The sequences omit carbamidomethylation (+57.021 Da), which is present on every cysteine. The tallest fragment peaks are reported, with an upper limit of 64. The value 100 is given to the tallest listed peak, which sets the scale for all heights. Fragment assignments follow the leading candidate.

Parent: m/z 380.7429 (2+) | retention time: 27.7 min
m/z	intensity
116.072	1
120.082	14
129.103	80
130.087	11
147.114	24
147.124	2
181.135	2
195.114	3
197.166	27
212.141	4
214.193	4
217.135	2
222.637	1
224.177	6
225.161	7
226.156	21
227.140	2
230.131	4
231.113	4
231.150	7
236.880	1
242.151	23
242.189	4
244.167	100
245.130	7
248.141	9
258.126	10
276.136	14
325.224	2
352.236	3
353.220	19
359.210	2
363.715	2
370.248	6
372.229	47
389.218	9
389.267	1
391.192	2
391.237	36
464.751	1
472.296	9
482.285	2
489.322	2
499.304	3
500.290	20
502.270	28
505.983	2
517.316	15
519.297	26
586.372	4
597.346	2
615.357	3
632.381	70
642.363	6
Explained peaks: [(120.08, "imm F"), (129.10, "y1-H2O"), (130.09, "y1-NH3"), (147.11, "y1"), (214.19, "a2"), (217.14, "int(FP-CO)"), (224.18, "b2-H2O"), (225.16, "b2-NH3"), (226.16, "y2-H2O"), (227.14, "y2-NH3"), (242.15, "int(IQ)"), (242.19, "b2"), (244.17, "y2"), (245.13, "int(FP)"), (248.14, "int(QF-CO)"), (276.14, "int(QF)"), (352.24, "b3-H2O"), (353.22, "b3-NH3"), (370.25, "b3"), (372.23, "p-NH3^2"), (389.22, "int(IQF)"), (391.24, "y3"), (489.32, "a4"), (499.30, "b4-H2O"), (500.29, "b4-NH3"), (502.27, "y4-NH3"), (517.32, "b4"), (519.30, "y4"), (597.35, "b5-NH3"), (615.36, "y5-NH3"), (632.38, "y5")]
Suggested sequence: KIQFPK (confidence 99%)
Mods: none
Chemical formula: C37H61N9O8
Monoisotopic mass: 759.4643 Da
Error: +9.1 ppm
Matched intensity: 86%
Bond coverage: 5 of 5
Species: Homo sapiens

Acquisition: The sample was taken from Homo sapiens. For digestion, trypsin was used. The data were collected using HCD fragmentation.